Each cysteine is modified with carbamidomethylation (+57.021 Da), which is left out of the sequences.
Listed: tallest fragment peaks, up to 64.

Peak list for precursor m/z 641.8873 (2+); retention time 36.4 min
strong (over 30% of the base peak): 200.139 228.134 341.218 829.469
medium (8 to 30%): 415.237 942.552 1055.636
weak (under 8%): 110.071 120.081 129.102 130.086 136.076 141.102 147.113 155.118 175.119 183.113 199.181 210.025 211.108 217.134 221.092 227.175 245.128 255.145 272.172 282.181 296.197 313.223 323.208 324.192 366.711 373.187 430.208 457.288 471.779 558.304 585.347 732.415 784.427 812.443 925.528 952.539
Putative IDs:
#1 NLLIPFQGKPR | 99%
Chemical formula: C60H99N17O14
Error: +3.4 ppm
Intensity explained: 93%
Bond coverage: 8 of 10
Source protein: Myosin-binding protein C, cardiac-type (MYBPC3, Q14896)
Taxon: Homo sapiens
Order taken from the database: N1-L2, G8-K9
Peak assignments:
* 829.469 = y7
* 341.218 = b3
* 228.134 = b2
* 200.139 = a2
* 942.552 = y8
* 1055.636 = y9
* 415.237 = y7++
* 812.443 = y7-NH3
* 313.223 = a3
* 558.304 = internal PFQGK
* 585.347 = y5
* 457.288 = y4
* 272.172 = y2
* 732.415 = y6
* 373.187 = internal PFQ
* 323.208 = b3-H2O
* 217.134 = internal PF-CO
* 199.181 = internal LL-CO
* 245.128 = internal PF
* 324.192 = b3-NH3
* 120.081 = imm(F)
* 175.119 = y1
* 227.175 = internal LL
* 471.779 = y8++
* 430.208 = internal PFQG
* 366.711 = y6++
* 211.108 = b2-NH3
* 925.528 = y8-NH3
* 255.145 = y2-NH3

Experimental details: The sample material stems from Homo sapiens. Precursor fragmentation: HCD.